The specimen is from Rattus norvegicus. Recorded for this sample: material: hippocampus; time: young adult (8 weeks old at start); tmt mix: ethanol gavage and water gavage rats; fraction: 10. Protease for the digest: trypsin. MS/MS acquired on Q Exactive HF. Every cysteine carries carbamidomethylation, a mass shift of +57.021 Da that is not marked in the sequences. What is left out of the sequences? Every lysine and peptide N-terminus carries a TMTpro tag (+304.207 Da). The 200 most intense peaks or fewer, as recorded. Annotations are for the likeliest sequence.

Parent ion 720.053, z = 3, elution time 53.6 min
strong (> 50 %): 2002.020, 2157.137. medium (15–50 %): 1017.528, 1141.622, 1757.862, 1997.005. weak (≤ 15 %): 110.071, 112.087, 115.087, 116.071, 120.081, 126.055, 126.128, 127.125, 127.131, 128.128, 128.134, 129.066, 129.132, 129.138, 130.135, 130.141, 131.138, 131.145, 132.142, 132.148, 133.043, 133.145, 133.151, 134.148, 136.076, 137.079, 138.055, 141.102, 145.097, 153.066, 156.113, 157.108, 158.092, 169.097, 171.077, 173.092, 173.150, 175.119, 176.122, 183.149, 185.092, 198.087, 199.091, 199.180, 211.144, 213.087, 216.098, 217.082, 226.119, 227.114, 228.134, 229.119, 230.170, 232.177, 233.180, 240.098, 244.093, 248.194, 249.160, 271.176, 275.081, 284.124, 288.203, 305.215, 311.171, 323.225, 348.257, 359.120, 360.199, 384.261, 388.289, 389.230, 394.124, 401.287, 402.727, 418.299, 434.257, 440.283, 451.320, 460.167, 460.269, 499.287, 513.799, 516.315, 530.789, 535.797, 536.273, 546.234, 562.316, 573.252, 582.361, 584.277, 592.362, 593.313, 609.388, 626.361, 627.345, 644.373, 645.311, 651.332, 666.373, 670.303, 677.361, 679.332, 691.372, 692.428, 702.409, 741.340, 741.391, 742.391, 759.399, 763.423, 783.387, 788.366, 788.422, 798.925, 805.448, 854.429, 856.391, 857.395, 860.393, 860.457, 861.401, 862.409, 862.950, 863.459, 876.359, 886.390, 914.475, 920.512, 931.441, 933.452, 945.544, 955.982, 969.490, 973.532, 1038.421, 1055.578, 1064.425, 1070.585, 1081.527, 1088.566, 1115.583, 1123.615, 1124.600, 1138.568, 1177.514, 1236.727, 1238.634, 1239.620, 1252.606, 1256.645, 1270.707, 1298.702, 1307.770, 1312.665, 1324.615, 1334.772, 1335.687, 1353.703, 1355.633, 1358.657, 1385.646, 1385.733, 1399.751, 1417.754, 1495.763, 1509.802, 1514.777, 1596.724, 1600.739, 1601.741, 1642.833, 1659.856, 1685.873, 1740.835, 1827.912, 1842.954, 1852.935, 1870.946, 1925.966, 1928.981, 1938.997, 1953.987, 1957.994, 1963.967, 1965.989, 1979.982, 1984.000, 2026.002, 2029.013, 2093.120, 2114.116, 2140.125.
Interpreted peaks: 112.087 (immonium R-17), 126.128 (tag reporter), 127.125 (tag reporter), 127.131 (tag reporter), 128.128 (tag reporter), 128.134 (tag reporter), 129.132 (tag reporter), 129.138 (tag reporter), 130.135 (tag reporter), 130.141 (tag reporter), 131.138 (tag reporter), 131.145 (tag reporter), 132.142 (tag reporter), 132.148 (tag reporter), 133.145 (tag reporter), 133.151 (tag reporter), 134.148 (tag reporter), 141.102 (AP-28 internal), 157.108 (y1-18), 158.092 (y1-17), 169.097 (AP internal), 175.119 (y1), 176.122 (y1 isotope), 183.149 (PI-28 internal), 185.092 (PD-28 internal), 198.087 (QS-18 internal), 199.091 (QS-18 internal isotope), 211.144 (PI internal), 213.087 (PD internal), 216.098 (QS internal), 217.082 (TD internal), 229.119 (DI internal), 244.093 (DQ internal), 271.176 (y2-17), 284.124 (PDA internal), 288.203 (y2), 305.215 (cleaved tag), 359.120 (DQD internal), 384.261 (y3-17), 401.287 (y3), 434.257 (b1), 460.167 (TDQD internal), 499.287 (y4-17), 516.315 (y4), 535.797 (y9^2+), 536.273 (b7-17^2+), 562.316 (b2), 593.313 (b8^2+), 626.361 (y5-18), 627.345 (y5-17), 644.373 (y5), 670.303 (PITDQD internal), 691.372 (b10-18^2+), 741.391 (y6-18), 759.399 (y6), 788.422 (b4-17), 798.925 (y14^2+), 805.448 (b4), 854.429 (y15-17^2+), 862.950 (y15^2+), 863.459 (y15^2+ isotope), 973.532 (y8), 1017.528 (b6), 1070.585 (y9), 1088.566 (b7), 1123.615 (y10-18), 1124.600 (y10-17), 1141.622 (y10), 1238.634 (y11-18), 1239.620 (y11-17), 1256.645 (y11), 1270.707 (a9), 1298.702 (b9), 1335.687 (y12-18), 1353.703 (y12), 1399.751 (b10), 1509.802 (y13), 1514.777 (b11), 1642.833 (b12), 1740.835 (b13-17), 1757.862 (b13), 1842.954 (a14), 1852.935 (b14-18), 1870.946 (b14)
First choice: EQSRPDAPITDQDILR (0.99)
Monoisotopic mass: 2157.1351 Da | Share of listed intensity explained: 55% | Protein: RCG36219 (Zc3h12b, A6IQ32) | Location: 239-254 | Organism: Rattus norvegicus | Precursor neutral mass: 2157.137 Da | Order not shown by the fragments: none